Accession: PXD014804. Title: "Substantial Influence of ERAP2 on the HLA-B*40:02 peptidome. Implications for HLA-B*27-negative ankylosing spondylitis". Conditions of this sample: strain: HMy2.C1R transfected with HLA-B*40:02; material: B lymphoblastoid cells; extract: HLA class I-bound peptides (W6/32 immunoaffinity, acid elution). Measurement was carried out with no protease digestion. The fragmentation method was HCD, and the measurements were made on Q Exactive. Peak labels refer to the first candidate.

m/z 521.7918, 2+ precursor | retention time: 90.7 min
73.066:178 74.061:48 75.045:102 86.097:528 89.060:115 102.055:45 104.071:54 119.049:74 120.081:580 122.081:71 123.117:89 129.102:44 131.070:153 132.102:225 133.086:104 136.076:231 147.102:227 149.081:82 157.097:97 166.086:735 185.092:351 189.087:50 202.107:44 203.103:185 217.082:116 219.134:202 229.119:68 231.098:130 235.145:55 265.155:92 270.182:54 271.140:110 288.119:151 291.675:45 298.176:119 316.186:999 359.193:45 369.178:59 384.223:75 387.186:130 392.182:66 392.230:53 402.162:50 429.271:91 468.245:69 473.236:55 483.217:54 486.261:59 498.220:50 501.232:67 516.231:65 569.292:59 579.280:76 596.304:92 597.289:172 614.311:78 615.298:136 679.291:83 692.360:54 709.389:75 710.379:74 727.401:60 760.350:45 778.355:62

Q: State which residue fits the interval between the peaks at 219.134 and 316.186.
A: The residue mass of proline (P) is 97.053, which matches the gap of 97.052.

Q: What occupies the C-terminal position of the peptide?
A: The residue is leucine or isoleucine (L/I).

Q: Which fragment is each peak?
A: 132.102 is y1 | 219.134 is y2 | 316.186 is y3 | 429.271 is y4 | 231.098 is b2 | 402.162 is b4 | 501.232 is b5 | 614.311 is b6 | 727.401 is b7 | 298.176 is y3-H2O | 483.217 is b5-H2O | 596.304 is b6-H2O | 597.289 is b6-NH3 | 709.389 is b7-H2O | 710.379 is b7-NH3 | 74.061 is a1 | 203.103 is a2 | 473.236 is a5 | 270.182 is internal-GVL | 271.140 is internal-NGV | 384.223 is internal-NGVL | 86.097 is imm. L/I | 102.055 is imm. E

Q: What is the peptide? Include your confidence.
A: TENGVLLPSL
Posterior probability: 0.99

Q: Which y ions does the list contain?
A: y1, y2, y3 and y4.